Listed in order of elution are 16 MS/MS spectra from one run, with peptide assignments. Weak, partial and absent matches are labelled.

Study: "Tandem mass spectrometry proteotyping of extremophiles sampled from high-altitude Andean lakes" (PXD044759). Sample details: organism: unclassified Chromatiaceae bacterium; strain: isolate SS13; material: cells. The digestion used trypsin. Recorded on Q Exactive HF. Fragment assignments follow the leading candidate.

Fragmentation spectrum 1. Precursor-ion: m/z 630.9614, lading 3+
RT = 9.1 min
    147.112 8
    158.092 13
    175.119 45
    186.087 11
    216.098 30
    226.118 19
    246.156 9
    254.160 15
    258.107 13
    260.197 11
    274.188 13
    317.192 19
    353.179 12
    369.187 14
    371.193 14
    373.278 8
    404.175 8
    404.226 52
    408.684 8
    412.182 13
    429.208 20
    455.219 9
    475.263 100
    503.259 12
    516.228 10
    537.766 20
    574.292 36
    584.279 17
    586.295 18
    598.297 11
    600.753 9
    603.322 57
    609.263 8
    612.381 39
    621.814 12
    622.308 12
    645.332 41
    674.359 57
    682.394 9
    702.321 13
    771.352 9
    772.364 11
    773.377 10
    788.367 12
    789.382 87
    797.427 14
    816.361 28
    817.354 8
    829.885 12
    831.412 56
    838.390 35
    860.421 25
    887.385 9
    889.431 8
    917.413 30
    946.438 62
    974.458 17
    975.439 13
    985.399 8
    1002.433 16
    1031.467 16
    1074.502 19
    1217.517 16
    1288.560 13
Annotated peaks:
| m/z | ion |
|---|---|
| 175.119 | y1 |
| 246.156 | y2 |
| 404.226 | y4 |
| 475.263 | y5 |
| 603.322 | y6 |
| 674.359 | y7 |
| 789.382 | y8 |
| 860.421 | y9 |
| 974.458 | y10 |
| 838.390 | y16 2+ |
| 216.098 | b2 |
| 584.279 | b5 |
| 788.367 | b7 |
| 917.413 | b8 |
| 1031.467 | b9 |
| 516.228 | b9 2+ |
| 1217.517 | b11 |
| 609.263 | b11 2+ |
| 1288.560 | b12 |
| 158.092 | y1-NH3 |
| 586.295 | y6-NH3 |
| 772.364 | y8-NH3 |
| 829.885 | y16-NH3 2+ |
| 771.352 | b7-NH3 |
| 600.753 | b11-NH3 2+ |
| 186.087 | int NA |
| 254.160 | int PR |
| 258.107 | int AN[+0.9840]A |
| 369.187 | int PRD |
| 702.321 | int PRDGFE |
Peptide: TNPRDGFENAN[+0.9840]AQAGTAR [0.99]
Calculated mass: 1889.8616 Da

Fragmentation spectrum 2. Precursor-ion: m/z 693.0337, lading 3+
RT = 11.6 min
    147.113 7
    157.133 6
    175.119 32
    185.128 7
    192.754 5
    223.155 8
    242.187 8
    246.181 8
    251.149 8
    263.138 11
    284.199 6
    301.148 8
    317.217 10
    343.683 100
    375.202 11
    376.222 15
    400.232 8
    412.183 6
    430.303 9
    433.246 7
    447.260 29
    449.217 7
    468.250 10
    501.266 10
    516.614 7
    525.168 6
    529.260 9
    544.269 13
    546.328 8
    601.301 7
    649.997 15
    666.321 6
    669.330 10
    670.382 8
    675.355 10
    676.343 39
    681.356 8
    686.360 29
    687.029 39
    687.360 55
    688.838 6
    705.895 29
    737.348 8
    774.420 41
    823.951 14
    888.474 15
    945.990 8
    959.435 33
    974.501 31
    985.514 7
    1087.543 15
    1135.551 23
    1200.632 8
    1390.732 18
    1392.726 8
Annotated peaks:
| m/z | ion |
|---|---|
| 175.119 | y1 |
| 686.360 | y5 |
| 343.683 | y5 2+ |
| 670.382 | y11 2+ |
| 705.895 | y12 2+ |
| 774.420 | y13 2+ |
| 823.951 | y14 2+ |
| 888.474 | y15 2+ |
| 945.990 | y16 2+ |
| 974.501 | y17 2+ |
| 649.997 | y17 3+ |
| 301.148 | b3 |
| 529.260 | b5 |
| 666.321 | b6 |
| 737.348 | b7 |
| 468.250 | b9 2+ |
| 1390.732 | b13 |
| 669.330 | y5-NH3 |
| 412.183 | b4-H2O |
| 687.360 | b13-NH3 2+ |
| 501.266 | a5 |
| 687.029 | precursor-NH3 3+ |
Peptide: KGDEVHAVVLQVDPERER as its M+1 isotope [0.99]
Calculated mass: 2075.0760 Da

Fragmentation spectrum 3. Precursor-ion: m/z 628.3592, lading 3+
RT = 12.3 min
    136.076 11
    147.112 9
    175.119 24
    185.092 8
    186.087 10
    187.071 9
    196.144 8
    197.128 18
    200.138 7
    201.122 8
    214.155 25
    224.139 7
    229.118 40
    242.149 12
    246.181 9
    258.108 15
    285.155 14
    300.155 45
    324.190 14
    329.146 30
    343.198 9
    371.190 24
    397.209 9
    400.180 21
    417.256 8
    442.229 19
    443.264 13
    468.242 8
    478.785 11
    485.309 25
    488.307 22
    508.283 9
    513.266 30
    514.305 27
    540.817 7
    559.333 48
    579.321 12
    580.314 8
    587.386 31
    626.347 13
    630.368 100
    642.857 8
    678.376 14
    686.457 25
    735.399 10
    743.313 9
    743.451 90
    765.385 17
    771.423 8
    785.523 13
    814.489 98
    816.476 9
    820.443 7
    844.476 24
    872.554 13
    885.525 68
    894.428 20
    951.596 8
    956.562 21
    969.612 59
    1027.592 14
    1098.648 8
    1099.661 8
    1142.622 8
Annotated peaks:
| m/z | ion |
|---|---|
| 147.112 | y1 |
| 246.181 | y2 |
| 587.386 | y5 |
| 686.457 | y6 |
| 785.523 | y7 |
| 872.554 | y8 |
| 969.612 | y9 |
| 485.309 | y9 2+ |
| 1098.648 | y10 |
| 642.857 | y12 2+ |
| 678.376 | y13 2+ |
| 735.399 | y14 2+ |
| 820.443 | y16 2+ |
| 242.149 | b2 |
| 951.596 | y9-H2O |
| 540.817 | y10-H2O 2+ |
| 224.139 | b2-H2O |
| 324.190 | b3-NH3 |
| 508.283 | b5-H2O |
| 579.321 | b6-H2O |
| 580.314 | b6-NH3 |
| 765.385 | b8-H2O |
| 894.428 | b9-H2O |
| 214.155 | a2 |
| 258.108 | int AGE |
| 285.155 | int VAN |
| 1099.661 | y10 iso1 |
Peptide: QIVANAGEEPSVVVNKVK as its M+2 isotope [0.99]
Calculated mass: 1880.0367 Da

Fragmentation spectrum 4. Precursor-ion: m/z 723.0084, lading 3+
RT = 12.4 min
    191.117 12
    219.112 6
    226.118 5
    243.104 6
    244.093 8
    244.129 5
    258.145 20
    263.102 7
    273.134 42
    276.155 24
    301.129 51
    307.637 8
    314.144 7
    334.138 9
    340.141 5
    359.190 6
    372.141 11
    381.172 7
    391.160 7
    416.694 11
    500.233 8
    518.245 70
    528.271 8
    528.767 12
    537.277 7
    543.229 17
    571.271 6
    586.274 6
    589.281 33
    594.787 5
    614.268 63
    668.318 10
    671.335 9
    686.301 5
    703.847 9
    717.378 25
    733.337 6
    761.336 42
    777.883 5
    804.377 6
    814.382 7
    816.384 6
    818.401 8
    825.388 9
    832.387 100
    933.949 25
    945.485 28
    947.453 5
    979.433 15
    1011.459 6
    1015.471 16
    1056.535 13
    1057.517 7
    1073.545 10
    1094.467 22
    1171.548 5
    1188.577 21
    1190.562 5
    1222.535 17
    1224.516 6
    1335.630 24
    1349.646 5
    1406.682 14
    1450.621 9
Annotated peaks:
| m/z | ion |
|---|---|
| 276.155 | y2 |
| 518.245 | y4 |
| 589.281 | y5 |
| 717.378 | y6 |
| 359.190 | y6 2+ |
| 945.485 | y8 |
| 1073.545 | y9 |
| 537.277 | y9 2+ |
| 1188.577 | y10 |
| 594.787 | y10 2+ |
| 1406.682 | y12 |
| 703.847 | y12 2+ |
| 933.949 | y17 2+ |
| 1015.471 | y18 2+ |
| 301.129 | b2 |
| 543.229 | b5 |
| 614.268 | b6 |
| 307.637 | b6 2+ |
| 761.336 | b7 |
| 381.172 | b7 2+ |
| 832.387 | b8 |
| 416.694 | b8 2+ |
| 979.433 | b9 |
| 1094.467 | b10 |
| 1222.535 | b11 |
| 1335.630 | b12 |
| 668.318 | b12 2+ |
| 1450.621 | b13 |
| 825.388 | b15 2+ |
| 258.145 | y2-H2O |
| 500.233 | y4-H2O |
| 571.271 | y5-H2O |
| 814.382 | y7-H2O |
| 1056.535 | y9-NH3 |
| 528.271 | y9-H2O 2+ |
| 528.767 | y9-NH3 2+ |
| 1171.548 | y10-NH3 |
| 586.274 | y10-NH3 2+ |
| 804.377 | y14-NH3 2+ |
| 340.141 | b3-H2O |
| 816.384 | b15-H2O 2+ |
| 273.134 | a2 |
| 733.337 | a7 |
| 191.117 | int AF-CO |
| 219.112 | int AF |
| 244.093 | int DQ |
| 244.129 | int DK |
| 263.102 | int FD |
| 314.144 | int GGQA |
| 334.138 | int AFD |
| 372.141 | int P[+15.9949]EE |
| 391.160 | int FDQ |
Peptide: HYGGQAFAFDQIDKAP[+15.9949]EEK [0.75]

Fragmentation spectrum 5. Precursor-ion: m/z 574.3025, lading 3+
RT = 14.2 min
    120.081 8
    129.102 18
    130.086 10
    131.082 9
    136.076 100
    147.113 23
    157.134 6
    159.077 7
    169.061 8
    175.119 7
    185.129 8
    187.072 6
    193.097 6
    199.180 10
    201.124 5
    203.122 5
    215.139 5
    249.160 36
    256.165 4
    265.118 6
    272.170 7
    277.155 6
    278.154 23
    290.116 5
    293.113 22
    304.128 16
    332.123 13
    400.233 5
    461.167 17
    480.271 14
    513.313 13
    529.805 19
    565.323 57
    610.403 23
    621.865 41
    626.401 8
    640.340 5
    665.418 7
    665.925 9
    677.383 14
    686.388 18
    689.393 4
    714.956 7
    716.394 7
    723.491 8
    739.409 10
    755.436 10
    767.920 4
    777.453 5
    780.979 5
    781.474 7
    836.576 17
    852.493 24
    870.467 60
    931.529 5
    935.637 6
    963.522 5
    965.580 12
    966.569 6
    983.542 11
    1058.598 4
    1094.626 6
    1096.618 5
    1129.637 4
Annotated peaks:
| m/z | ion |
|---|---|
| 175.119 | y1 |
| 689.393 | y6 |
| 931.529 | y8 |
| 640.340 | b6-H2O |
| 199.180 | a2 |
Peptide: LIDQSTMEIVDTAKR as its M+1 isotope [0.40] or VDALTEASQGLKSAAMK as its M+1 isotope [0.05]
Different peptides fit this precursor.

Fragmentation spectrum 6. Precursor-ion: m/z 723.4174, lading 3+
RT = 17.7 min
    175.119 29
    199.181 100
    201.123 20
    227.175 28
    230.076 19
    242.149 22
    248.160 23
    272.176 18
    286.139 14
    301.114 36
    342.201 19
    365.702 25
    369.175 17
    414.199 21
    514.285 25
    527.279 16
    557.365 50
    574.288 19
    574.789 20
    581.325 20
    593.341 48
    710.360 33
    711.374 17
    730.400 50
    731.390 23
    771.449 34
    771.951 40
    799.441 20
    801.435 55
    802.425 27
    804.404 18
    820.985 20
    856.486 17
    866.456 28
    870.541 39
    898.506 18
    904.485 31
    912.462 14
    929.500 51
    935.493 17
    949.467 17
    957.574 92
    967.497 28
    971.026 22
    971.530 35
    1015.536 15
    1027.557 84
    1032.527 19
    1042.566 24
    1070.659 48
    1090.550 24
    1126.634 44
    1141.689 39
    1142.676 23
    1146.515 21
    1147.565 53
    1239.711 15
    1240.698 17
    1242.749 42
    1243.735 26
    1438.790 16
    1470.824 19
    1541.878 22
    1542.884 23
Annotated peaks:
| m/z | ion |
|---|---|
| 248.160 | y2 |
| 557.365 | y5 |
| 870.541 | y8 |
| 957.574 | y9 |
| 1070.659 | y10 |
| 1141.689 | y11 |
| 1242.749 | y12 |
| 1470.824 | y14 |
| 1541.878 | y15 |
| 771.449 | y15 2+ |
| 820.985 | y16 2+ |
| 856.486 | y17 2+ |
| 971.026 | y19 2+ |
| 227.175 | b2 |
| 342.201 | b3 |
| 527.279 | b5 |
| 199.181 | a2 |
| 242.149 | int AVA |
| 286.139 | int VAD |
| 301.114 | int DNA |
| 414.199 | int LDNA |
| 771.951 | y15 2+ iso1 |
| 971.530 | y19 2+ iso1 |
| 1542.884 | y15 iso1 |
Peptide: ILDNAVADLTAISGQKPLVTK as its M+1 isotope [0.99]
Calculated mass: 2166.2260 Da

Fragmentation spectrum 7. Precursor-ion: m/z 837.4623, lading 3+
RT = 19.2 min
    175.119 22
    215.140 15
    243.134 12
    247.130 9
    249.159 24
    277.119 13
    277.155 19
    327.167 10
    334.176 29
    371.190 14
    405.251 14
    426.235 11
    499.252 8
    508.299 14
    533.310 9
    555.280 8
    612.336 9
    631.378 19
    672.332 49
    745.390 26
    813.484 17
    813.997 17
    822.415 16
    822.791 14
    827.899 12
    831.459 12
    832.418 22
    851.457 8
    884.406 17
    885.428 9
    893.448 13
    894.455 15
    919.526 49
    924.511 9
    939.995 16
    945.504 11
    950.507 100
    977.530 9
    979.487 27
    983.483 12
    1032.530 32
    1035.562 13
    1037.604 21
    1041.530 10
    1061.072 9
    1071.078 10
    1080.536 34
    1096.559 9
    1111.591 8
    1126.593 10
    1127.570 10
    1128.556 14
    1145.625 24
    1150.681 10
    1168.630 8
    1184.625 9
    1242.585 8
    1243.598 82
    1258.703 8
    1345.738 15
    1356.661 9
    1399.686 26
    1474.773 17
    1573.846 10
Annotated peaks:
| m/z | ion |
|---|---|
| 175.119 | y1 |
| 631.378 | y5 |
| 508.299 | y8 2+ |
| 813.484 | y14 2+ |
| 919.526 | y16 2+ |
| 672.332 | b6 |
| 884.406 | b8 |
| 983.483 | b9 |
| 1096.559 | b10 |
| 939.995 | b17 2+ |
| 1061.072 | b19 2+ |
| 1111.591 | b20 2+ |
| 1184.625 | y10-NH3 |
| 831.459 | precursor-NH3 3+ |
Peptide: SALREDPDVILVGELRDLETIR as its M+1 isotope [0.90]
Calculated mass: 2508.3548 Da

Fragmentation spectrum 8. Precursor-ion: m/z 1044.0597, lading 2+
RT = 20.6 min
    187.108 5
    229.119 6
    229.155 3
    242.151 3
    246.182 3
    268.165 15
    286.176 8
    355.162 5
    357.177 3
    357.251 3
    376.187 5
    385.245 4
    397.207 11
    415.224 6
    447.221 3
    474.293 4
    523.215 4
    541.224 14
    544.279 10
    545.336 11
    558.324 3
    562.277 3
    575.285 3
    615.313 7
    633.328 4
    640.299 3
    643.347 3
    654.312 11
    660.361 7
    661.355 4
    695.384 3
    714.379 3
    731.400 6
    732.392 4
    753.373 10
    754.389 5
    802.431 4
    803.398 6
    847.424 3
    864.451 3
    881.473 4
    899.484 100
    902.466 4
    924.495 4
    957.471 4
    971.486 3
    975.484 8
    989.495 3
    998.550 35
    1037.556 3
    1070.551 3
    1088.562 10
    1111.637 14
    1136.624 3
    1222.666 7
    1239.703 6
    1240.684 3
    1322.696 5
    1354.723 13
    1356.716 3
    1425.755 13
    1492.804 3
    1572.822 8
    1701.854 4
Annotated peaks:
| m/z | ion |
|---|---|
| 246.182 | y2 |
| 474.293 | y4 |
| 545.336 | y5 |
| 660.361 | y6 |
| 731.400 | y7 |
| 802.431 | y8 |
| 899.484 | y9 |
| 998.550 | y10 |
| 1111.637 | y11 |
| 1239.703 | y12 |
| 1354.723 | y13 |
| 1425.755 | y14 |
| 1572.822 | y15 |
| 1701.854 | y16 |
| 187.108 | b2 |
| 286.176 | b3 |
| 385.245 | b4 |
| 661.355 | b6 |
| 732.392 | b7 |
| 847.424 | b8 |
| 975.484 | b9 |
| 1088.562 | b10 |
| 229.155 | y2-NH3 |
| 881.473 | y9-H2O |
| 1222.666 | y12-NH3 |
| 268.165 | b3-H2O |
| 643.347 | b6-H2O |
| 714.379 | b7-H2O |
| 957.471 | b9-H2O |
| 1070.551 | b10-H2O |
| 357.251 | a4 |
| 229.119 | int VE |
| 242.151 | int QL |
| 355.162 | int PAAD |
| 357.177 | int DQL |
| 376.187 | int VEF |
| 447.221 | int VEFA |
| 541.224 | int PAADAD |
Peptide: VSVVEFADQLVPAADADIVK as its M+1 isotope [0.85] or VSVVEFADQLVPAADADLVK as its M+1 isotope [0.15]
These differ only by I and L, which have the same mass.
Calculated mass: 2085.0994 Da

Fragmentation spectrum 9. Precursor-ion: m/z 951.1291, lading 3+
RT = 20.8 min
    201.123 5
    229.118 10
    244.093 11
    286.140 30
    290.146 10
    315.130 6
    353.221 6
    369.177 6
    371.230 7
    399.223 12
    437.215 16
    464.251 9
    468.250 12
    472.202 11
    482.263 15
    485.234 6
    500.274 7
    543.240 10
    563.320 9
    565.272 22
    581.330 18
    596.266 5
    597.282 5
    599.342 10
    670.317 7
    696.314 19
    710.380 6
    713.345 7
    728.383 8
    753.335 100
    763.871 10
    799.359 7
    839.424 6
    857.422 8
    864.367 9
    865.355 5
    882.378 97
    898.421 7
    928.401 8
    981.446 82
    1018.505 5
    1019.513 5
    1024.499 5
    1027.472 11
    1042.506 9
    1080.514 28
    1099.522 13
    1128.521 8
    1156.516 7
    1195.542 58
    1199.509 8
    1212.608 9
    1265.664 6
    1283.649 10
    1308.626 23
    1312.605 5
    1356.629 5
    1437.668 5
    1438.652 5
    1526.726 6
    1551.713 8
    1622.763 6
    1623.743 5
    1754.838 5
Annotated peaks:
| m/z | ion |
|---|---|
| 290.146 | y2 |
| 437.215 | y3 |
| 565.272 | y4 |
| 286.140 | b3 |
| 399.223 | b4 |
| 500.274 | b5 |
| 599.342 | b6 |
| 728.383 | b7 |
| 857.422 | b8 |
| 1042.506 | b10 |
| 1099.522 | b11 |
| 1212.608 | b12 |
| 1283.649 | b13 |
| 1526.726 | b15 |
| 1754.838 | b17 |
| 482.263 | b5-H2O |
| 581.330 | b6-H2O |
| 1024.499 | b10-H2O |
| 371.230 | a4 |
| 315.130 | int EGQ |
| 472.202 | int NELD |
Peptide: EGVITVEEGQGLANELDVVEGM[+15.9949]QFDR as its M+1 isotope [0.98]
Calculated mass: 2849.3389 Da

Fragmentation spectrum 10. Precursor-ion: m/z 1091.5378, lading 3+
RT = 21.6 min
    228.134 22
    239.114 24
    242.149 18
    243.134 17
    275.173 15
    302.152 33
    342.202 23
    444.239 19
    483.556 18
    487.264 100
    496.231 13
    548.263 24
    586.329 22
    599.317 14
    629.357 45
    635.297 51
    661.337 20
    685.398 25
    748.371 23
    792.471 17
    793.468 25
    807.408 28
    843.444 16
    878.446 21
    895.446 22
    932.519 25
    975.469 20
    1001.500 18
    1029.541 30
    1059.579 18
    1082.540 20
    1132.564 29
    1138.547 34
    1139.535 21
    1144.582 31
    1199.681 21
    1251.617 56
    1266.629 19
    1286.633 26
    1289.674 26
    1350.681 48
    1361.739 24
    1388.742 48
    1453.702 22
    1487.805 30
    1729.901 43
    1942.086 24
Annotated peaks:
| m/z | ion |
|---|---|
| 275.173 | y2 |
| 548.263 | y5 |
| 635.297 | y6 |
| 748.371 | y7 |
| 895.446 | y8 |
| 1138.547 | y10 |
| 1251.617 | y11 |
| 1350.681 | y12 |
| 302.152 | b3 |
Peptide: AMVIWEGQFGDFANGAQVVIDQFLSSGEQK as its M+1 isotope [0.65] or AMVIWEGQFGDFAN[+0.9840]GAQVVIDQFLSSGEQK [0.20]
A deamidated peptide is hard to tell from a heavier isotope of the unmodified one.

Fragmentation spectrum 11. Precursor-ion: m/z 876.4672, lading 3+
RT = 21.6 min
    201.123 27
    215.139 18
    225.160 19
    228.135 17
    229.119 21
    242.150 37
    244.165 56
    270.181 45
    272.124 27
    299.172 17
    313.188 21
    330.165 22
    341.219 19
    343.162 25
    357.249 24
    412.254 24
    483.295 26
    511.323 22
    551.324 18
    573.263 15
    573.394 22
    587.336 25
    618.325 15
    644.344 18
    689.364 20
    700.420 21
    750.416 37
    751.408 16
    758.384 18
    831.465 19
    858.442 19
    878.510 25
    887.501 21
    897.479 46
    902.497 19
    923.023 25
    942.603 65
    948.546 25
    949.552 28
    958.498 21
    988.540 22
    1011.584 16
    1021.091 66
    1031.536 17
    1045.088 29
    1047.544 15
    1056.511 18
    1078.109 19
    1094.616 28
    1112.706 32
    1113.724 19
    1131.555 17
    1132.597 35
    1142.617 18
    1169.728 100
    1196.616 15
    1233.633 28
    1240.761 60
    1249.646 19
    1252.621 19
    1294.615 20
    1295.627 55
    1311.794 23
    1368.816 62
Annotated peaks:
| m/z | ion |
|---|---|
| 244.165 | y2 |
| 357.249 | y3 |
| 587.336 | y5 |
| 700.420 | y6 |
| 831.465 | y7 |
| 902.497 | y8 |
| 1031.536 | y9 |
| 1233.633 | y11 |
| 618.325 | b6 |
| 689.364 | b7 |
| 1132.597 | b12 |
| 758.384 | b8-H2O |
| 858.442 | b9-NH3 |
Peptide: SALQFAASVGSLM[+15.9949]ITTEAMITELPK as its M+2 isotope [0.90]
Calculated mass: 2624.3441 Da

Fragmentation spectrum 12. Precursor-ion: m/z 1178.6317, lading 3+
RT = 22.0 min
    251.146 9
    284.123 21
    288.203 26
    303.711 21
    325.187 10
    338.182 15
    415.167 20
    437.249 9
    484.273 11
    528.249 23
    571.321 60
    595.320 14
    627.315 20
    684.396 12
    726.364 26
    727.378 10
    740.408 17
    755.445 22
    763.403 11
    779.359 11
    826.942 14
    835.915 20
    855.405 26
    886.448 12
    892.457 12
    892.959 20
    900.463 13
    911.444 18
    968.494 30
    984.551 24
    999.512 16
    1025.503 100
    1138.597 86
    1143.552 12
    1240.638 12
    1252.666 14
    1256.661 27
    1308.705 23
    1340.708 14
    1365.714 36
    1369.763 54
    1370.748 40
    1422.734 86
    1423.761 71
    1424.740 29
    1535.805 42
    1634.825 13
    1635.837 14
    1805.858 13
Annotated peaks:
| m/z | ion |
|---|---|
| 338.182 | y2 |
| 437.249 | y3 |
| 595.320 | y5 |
| 726.364 | y6 |
| 855.405 | y7 |
| 968.494 | y8 |
| 1025.503 | y9 |
| 1138.597 | y10 |
| 1308.705 | y12 |
| 1365.714 | y13 |
| 1422.734 | y14 |
| 1535.805 | y15 |
| 900.463 | b9 |
| 571.321 | b11 2+ |
| 1256.661 | b12 |
| 1369.763 | b13 |
| 826.942 | b16 2+ |
| 892.457 | b17 2+ |
| 1635.837 | b16-NH3 |
| 284.123 | int PGE |
| 415.167 | int PGEM |
| 528.249 | int PGEML |
| 627.315 | int PGEMLV |
| 892.959 | b17 2+ iso1 |
Peptide: IIDSTGALELKDIPGEMLVLGGGIIGLEMGTVYR as its M+3 isotope [0.99]
Calculated mass: 3529.8776 Da

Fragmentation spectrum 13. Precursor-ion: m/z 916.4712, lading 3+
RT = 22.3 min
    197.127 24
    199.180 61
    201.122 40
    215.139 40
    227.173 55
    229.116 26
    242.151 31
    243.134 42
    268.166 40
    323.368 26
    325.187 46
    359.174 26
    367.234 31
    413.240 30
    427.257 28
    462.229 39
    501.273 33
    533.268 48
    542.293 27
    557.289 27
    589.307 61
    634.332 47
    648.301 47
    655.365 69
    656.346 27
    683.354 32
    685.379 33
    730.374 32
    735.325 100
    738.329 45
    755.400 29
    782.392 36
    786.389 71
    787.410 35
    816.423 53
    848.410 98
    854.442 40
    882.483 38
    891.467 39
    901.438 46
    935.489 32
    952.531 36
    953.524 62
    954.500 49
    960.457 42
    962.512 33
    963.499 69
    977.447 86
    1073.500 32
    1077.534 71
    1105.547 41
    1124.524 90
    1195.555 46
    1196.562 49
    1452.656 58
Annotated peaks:
| m/z | ion |
|---|---|
| 462.229 | y4 |
| 533.268 | y5 |
| 648.301 | y6 |
| 735.325 | y7 |
| 848.410 | y8 |
| 977.447 | y9 |
| 1124.524 | y10 |
| 1195.555 | y11 |
| 1452.656 | y13 |
| 227.173 | b2 |
| 655.365 | b6 |
| 962.512 | b9-NH3 |
| 199.180 | a2 |
| 268.166 | int GLP |
| 325.187 | int LPN |
| 413.240 | int IEGL |
| 1196.562 | y11 iso1 |
Peptide: ILEIEGLPNLTVEQAFELSDASAER as its M+3 isotope [0.55] or ILEIEGLPN[+0.9840]LTVEQAFELSDASAER as its M+2 isotope [0.35]
A deamidated peptide is hard to tell from a heavier isotope of the unmodified one.

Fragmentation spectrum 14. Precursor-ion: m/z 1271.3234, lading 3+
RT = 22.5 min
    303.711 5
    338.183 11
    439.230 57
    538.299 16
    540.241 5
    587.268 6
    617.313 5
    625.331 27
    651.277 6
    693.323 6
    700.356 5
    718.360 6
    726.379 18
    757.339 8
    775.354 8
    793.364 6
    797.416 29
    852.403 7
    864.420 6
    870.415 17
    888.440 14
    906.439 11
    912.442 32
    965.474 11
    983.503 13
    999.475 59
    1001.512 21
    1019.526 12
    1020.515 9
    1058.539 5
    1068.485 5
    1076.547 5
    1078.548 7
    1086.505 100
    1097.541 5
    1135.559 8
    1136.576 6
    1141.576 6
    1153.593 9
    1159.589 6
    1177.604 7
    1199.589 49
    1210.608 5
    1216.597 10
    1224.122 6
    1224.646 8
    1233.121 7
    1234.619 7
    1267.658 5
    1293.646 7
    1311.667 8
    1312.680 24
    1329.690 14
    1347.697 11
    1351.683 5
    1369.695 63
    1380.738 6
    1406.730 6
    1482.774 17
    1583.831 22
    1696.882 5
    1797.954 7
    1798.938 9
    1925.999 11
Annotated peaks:
| m/z | ion |
|---|---|
| 338.183 | y2 |
| 439.230 | y3 |
| 538.299 | y4 |
| 625.331 | y5 |
| 726.379 | y6 |
| 797.416 | y7 |
Peptide: STITTSDTLNADGTPAANVAGSPVTLGLLSSTATSVTYR as its M+1 isotope [0.50] or STITTSDTLN[+0.9840]ADGTPAANVAGSPVTLGLLSSTATSVTYR [0.05]
A deamidated peptide is hard to tell from a heavier isotope of the unmodified one.

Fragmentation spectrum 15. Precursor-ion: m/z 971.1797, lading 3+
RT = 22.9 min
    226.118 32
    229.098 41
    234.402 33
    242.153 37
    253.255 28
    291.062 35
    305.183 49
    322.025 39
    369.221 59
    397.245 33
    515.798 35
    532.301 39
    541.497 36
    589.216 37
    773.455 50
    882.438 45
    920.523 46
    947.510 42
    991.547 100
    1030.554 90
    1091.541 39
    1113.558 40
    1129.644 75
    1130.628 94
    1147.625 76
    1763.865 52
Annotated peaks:
| m/z | ion |
|---|---|
| 305.183 | y3 |
| 532.301 | y5 |
| 773.455 | y7 |
| 920.523 | y8 |
| 991.547 | y9 |
| 1763.865 | y16 |
| 882.438 | y16 2+ |
| 947.510 | b8 |
| 1147.625 | b10 |
| 1030.554 | b9-H2O |
| 515.798 | b9-H2O 2+ |
| 1129.644 | b10-H2O |
| 1130.628 | b10-NH3 |
| 229.098 | int PM |
Peptide: VHIINLEQTVPMMNDALAFIQQVSAK as its M+1 isotope [0.60]

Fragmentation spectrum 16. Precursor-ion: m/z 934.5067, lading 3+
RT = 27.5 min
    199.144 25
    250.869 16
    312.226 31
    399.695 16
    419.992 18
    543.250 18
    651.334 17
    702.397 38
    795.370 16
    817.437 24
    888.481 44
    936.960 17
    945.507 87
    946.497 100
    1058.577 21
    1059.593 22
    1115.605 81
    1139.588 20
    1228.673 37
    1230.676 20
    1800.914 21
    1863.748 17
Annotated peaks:
| m/z | ion |
|---|---|
| 817.437 | y7 |
| 888.481 | y8 |
| 945.507 | y9 |
| 1058.577 | y10 |
| 1115.605 | y11 |
| 1228.673 | y12 |
| 199.144 | b2 |
| 312.226 | int VVI |
Peptide: VVVIGGGMVGTNAAQM[+15.9949]ALGLGADVTVLDR as its M+1 isotope [0.45] or VVVIGGGM[+15.9949]VGTNAAQMALGLGADVTVLDR as its M+1 isotope [0.40]
The fragments leave the site open.